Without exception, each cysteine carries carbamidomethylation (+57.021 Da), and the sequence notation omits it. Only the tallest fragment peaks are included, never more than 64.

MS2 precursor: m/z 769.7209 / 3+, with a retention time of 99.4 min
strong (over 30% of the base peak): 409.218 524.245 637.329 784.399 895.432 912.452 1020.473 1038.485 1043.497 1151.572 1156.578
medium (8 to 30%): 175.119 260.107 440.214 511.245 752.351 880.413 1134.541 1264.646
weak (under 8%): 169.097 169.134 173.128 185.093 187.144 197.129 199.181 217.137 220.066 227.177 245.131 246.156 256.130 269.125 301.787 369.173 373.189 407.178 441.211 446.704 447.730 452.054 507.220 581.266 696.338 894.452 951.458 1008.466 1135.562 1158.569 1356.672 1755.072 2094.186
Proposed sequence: APSPSPSQQASLLMQFIDYAR
ID confidence: 0.99
Modified residues: none | Chemical formula: C102H159N27O32S | Calculated monoisotopic mass: 2306.1365 Da | Precursor error: +1.9 ppm | Matched intensity: 91% | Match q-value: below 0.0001 | Protein: Uncharacterized protein (SMACR_05172, A0A8S8ZQX4)
Annotation: y1 175.12, y2 246.16, y3 409.22, y4 524.25, y5 637.33, y6 784.40, y7 912.45, y8 1043.50, y9 1156.58, b2 169.10, b3 256.13, b5 440.21, b8 752.35, b9 880.41, b10 951.46, b11 1038.49, b12 1151.57, b13 1264.65, y4-NH3 507.22, y7-H2O 894.45, y7-NH3 895.43, y7-H2O++ 447.73, b11-H2O 1020.47, b12-NH3 1134.54, int. PS 185.09, int. LL-CO 199.18, int. LM-CO 217.14, int. LL 227.18, int. LM 245.13, int. MQ 260.11, int. PSPS 369.17, int. LMQ 373.19, int. PSQQ 441.21

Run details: organism=Sordaria macrospora. The sample: strain: R19027 (wild type); genotype: wild type; genome: PRJNA391581; material: mycelium; time: 7 days; medium: BMM liquid medium; method: trypsin digestion, pH 8. The enzyme used for digestion was trypsin.